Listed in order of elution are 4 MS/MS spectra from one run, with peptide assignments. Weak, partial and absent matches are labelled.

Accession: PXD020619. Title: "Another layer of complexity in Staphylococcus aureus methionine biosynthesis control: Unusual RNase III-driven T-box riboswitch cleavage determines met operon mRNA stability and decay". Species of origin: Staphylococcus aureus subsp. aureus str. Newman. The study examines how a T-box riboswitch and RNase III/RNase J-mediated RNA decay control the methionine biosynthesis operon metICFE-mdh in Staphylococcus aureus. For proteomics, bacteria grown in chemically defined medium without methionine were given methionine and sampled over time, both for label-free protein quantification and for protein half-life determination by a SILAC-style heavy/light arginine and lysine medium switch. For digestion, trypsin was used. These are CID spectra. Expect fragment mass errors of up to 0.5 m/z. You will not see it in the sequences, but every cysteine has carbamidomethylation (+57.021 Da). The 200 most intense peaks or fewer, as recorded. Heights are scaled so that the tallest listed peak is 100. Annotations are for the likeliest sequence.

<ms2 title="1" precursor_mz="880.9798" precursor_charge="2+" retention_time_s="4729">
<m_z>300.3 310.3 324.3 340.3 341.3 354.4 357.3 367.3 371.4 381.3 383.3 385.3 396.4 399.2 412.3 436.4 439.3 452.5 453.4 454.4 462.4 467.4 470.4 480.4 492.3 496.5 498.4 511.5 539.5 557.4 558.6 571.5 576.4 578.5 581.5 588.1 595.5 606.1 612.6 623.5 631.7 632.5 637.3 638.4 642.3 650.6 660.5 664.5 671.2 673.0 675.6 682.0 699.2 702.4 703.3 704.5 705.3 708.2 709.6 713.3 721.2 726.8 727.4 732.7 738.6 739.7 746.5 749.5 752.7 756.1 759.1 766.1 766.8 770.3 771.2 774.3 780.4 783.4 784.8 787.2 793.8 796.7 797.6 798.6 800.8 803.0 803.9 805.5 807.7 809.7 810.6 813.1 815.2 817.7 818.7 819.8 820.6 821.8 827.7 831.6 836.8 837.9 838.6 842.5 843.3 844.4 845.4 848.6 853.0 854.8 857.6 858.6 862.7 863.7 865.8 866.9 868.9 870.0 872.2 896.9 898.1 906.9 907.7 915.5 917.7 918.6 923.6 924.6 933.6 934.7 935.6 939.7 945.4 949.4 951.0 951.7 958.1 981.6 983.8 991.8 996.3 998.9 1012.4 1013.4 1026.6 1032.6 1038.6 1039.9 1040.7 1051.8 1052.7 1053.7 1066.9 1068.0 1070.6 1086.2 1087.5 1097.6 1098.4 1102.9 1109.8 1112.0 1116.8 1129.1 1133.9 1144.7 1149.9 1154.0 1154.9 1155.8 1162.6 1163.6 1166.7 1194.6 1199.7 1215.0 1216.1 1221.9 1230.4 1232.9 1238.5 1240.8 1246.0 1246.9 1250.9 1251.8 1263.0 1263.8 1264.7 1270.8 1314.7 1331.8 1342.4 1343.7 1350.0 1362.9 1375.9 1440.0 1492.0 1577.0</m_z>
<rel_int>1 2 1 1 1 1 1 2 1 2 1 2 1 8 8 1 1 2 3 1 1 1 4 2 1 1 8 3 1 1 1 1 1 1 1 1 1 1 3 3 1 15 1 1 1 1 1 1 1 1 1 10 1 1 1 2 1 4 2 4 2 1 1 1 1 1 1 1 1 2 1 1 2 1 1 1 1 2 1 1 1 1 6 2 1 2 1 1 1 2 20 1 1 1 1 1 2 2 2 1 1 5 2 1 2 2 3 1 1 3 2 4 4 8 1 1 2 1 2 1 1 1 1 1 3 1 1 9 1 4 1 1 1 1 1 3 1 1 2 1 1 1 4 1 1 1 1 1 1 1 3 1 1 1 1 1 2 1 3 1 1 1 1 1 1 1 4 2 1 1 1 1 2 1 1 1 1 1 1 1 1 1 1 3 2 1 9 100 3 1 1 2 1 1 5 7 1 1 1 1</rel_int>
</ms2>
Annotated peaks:
1263.8,y11
810.6,y7
632.5,y11++
682.0,y12++
924.6,y8
498.4,b5
399.2,b4
412.3,y3
1362.9,y12
1350.0,b13
934.7,b9-NH3
470.4,a5
1052.7,y9
1264.7,y11 isotope
612.6,y5
1246.9,y11-NH3
511.5,y4
951.7,b9
1250.9,b12
803.0,y14++
1251.8,b12 isotope
935.6,b9-NH3 isotope
1053.7,y9 isotope
Leading candidate: VGIEVPNQNPTTVNLR[Label:13C(6)15N(4)] [confident]
Theoretical neutral mass: 1759.9456 Da | Cleavages seen: 9 of 15 | Precursor neutral mass: 1759.945 Da

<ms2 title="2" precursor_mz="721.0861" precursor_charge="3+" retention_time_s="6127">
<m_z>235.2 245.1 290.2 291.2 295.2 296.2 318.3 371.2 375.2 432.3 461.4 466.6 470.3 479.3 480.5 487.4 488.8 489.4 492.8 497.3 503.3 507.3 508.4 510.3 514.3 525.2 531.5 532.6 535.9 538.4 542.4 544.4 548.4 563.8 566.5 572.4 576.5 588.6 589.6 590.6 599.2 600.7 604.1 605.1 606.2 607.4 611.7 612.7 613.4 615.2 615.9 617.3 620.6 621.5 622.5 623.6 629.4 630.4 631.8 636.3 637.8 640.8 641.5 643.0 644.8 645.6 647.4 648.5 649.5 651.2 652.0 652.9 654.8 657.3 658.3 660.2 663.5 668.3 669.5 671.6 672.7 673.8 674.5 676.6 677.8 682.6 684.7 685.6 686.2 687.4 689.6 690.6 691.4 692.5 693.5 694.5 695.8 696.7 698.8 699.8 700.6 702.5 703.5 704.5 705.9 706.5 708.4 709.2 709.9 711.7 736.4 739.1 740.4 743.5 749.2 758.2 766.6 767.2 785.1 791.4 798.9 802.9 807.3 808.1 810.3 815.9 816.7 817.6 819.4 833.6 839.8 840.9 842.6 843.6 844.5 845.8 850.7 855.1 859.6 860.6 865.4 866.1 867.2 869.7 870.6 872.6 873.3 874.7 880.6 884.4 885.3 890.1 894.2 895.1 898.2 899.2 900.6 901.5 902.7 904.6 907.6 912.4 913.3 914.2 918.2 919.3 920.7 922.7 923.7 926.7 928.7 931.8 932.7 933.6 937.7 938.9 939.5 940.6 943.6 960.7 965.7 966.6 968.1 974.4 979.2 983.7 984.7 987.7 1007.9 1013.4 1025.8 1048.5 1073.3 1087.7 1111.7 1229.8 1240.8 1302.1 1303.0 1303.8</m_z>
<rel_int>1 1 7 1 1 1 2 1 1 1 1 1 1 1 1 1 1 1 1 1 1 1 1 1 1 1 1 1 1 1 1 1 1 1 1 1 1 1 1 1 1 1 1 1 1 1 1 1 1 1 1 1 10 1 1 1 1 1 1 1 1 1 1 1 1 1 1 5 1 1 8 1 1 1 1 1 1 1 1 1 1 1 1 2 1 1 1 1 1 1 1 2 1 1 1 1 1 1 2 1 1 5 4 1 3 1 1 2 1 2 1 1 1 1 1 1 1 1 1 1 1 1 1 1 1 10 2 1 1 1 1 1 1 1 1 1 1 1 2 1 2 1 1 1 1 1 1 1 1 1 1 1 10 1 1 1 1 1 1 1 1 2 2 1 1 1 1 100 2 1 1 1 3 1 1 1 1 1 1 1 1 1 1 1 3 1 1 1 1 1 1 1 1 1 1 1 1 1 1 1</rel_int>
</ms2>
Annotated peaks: no assignments
Leading candidate: no confident match
Precursor neutral mass: 2160.236 Da

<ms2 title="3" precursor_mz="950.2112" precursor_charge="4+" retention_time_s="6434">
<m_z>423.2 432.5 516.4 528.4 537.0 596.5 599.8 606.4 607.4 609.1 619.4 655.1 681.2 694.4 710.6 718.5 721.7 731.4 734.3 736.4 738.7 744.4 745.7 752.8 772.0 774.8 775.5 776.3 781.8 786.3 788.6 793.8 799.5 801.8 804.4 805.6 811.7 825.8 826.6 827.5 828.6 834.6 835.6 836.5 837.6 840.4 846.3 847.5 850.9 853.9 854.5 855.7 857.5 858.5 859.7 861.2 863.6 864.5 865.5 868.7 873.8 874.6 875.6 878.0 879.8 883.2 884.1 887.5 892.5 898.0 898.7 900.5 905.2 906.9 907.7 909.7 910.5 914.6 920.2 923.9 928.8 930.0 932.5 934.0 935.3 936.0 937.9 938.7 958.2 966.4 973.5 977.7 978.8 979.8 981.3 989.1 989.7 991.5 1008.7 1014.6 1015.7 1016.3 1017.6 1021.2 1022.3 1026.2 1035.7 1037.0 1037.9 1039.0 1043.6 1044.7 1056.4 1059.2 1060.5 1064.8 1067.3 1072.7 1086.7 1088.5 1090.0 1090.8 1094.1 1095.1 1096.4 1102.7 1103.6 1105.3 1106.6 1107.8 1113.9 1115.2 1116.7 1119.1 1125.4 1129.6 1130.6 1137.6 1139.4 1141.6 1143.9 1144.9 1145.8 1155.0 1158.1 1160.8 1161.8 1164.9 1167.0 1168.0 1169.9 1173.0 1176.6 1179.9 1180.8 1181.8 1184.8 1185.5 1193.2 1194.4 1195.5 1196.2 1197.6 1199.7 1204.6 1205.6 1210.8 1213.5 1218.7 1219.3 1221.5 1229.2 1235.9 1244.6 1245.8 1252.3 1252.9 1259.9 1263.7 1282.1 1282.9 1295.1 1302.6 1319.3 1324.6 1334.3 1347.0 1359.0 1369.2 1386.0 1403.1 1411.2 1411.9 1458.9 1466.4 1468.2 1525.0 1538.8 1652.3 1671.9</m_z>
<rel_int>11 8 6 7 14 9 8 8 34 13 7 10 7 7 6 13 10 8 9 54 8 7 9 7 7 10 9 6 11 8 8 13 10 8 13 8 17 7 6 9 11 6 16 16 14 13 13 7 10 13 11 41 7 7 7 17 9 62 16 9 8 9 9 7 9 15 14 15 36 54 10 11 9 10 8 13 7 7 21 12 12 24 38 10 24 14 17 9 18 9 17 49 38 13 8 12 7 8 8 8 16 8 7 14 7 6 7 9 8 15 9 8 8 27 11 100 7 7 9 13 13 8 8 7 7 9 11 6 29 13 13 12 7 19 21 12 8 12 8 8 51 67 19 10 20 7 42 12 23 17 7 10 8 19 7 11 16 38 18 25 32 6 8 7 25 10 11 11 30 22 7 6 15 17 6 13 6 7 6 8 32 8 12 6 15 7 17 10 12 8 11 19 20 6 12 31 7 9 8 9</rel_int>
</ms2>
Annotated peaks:
1064.8,b27+++
864.5,y6
736.4,y5
977.7,y7
1161.8,b20++ or y28+++
855.7,b22+++
978.8,y7 isotope
1185.5,y29+++
607.4,y4
1282.9,b22++
1468.2,b25++
1218.7,b21++
1106.6,y8
1125.4,y17++
958.2,b17++
1347.0,b23++
865.5,y6 isotope
1088.5,b19++ or y8-H2O
840.4,b15++
1466.4,y23++
1302.6,y20++
1181.8,y18++
1060.5,y16++
655.1,b12++
731.4,b7
Leading candidate: LMAQSSIK[Label:13C(6)15N(2)]PMVNQIEVHPYFNQQELQEFCDR[Label:13C(6)15N(4)] [confident]
Theoretical neutral mass: 3796.8130 Da | Cleavages seen: 16 of 30 | Precursor neutral mass: 3796.816 Da

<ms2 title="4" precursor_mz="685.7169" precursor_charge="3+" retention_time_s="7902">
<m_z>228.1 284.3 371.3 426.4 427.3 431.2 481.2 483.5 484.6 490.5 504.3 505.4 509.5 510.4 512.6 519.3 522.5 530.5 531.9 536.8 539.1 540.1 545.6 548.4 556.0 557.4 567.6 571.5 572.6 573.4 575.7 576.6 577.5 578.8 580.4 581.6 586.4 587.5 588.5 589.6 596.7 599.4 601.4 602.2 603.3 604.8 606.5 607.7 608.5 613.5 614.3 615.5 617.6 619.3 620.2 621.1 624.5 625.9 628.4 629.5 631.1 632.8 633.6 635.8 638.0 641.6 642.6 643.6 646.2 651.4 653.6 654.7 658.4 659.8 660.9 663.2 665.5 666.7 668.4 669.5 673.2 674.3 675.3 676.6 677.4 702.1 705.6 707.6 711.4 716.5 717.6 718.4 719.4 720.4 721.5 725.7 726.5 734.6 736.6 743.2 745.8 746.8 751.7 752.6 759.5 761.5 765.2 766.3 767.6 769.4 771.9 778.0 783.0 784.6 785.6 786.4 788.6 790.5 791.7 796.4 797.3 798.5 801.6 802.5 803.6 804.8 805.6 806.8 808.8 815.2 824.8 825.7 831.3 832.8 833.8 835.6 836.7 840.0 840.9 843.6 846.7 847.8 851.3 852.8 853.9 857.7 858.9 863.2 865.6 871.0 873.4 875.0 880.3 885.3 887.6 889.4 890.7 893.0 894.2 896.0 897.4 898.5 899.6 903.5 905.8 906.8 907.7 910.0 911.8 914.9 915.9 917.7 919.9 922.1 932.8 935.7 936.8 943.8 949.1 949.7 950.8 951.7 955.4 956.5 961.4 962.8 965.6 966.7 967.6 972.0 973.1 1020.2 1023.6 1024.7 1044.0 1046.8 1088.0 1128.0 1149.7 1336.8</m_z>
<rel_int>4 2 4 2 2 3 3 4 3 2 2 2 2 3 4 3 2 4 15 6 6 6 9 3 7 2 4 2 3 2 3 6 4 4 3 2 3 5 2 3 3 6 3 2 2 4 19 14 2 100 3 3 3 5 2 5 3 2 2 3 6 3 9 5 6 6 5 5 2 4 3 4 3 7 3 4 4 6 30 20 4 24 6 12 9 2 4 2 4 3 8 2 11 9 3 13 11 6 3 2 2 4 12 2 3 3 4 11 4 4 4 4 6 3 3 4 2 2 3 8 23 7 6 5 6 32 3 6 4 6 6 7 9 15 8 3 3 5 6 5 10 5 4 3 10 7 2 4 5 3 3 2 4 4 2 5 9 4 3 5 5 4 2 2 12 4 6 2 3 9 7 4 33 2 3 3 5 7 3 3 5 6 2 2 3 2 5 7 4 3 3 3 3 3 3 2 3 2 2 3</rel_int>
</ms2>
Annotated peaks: no assignments
Leading candidate: not identified
Precursor neutral mass: 2054.129 Da